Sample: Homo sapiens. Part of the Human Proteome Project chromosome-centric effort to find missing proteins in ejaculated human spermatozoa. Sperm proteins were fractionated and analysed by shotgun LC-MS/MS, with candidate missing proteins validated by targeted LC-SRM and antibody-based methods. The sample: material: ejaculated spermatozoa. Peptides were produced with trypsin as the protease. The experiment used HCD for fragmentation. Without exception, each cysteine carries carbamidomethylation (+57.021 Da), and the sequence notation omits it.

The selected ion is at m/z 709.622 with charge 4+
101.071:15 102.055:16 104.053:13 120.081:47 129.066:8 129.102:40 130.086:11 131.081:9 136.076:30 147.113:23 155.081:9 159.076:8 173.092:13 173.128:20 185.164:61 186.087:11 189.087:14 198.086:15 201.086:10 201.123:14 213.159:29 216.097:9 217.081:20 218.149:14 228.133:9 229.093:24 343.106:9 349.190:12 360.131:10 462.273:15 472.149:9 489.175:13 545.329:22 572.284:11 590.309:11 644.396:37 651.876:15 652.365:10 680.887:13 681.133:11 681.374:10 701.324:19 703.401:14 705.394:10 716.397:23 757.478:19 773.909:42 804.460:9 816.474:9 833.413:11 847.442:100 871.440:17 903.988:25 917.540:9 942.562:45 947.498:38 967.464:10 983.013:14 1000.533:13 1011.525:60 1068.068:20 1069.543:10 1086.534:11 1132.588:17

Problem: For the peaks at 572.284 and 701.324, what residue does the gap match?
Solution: The two peaks differ by 129.040; this matches glutamate (E), residue mass 129.043.

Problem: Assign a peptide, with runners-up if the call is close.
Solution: VLNNMEIGASLFDEEGAKIVKDIMAK
Posterior probability: 99%
Alternatives: nothing close

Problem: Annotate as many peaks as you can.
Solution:
147.113 → y1 +K
218.149 → y2 +A
349.190 → y3 +M
462.273 → y4 +I
705.394 → y6 +KD
804.460 → y7 +V
917.540 → y8 +I
651.876 → y12++
716.397 → y13++ +E
773.909 → y14++ +D
847.442 → y15++ +F
903.988 → y16++ +L
947.498 → y17++ +S
983.013 → y18++ +A
1011.525 → y19++ +G
1068.068 → y20++ +I
1132.588 → y21++ +E
213.159 → b2 +VL
572.284 → b5 +NNM
701.324 → b6 +E
871.440 → b8 +IG
129.102 → y1-H2O
130.086 → y1-NH3
201.123 → y2-NH3
185.164 → a2
101.071 → int(GA-CO)
129.066 → int(GA)
131.081 → int(AS-CO)
159.076 → int(AS)
198.086 → int(GAS-H2O)
216.097 → int(GAS)
228.133 → int(LN)
229.093 → int(NN)
360.131 → int(NNM)
489.175 → int(NNME)
102.055 → imm(E)
104.053 → imm(M)
120.081 → imm(F)
Another precursor seems to contribute: SENDLKALQSVGQIVGEVLK/3 at m/z 709.73, with b2 217.081, y5 545.329, y6 644.396, y7 757.478, y9 942.562, b10 1086.534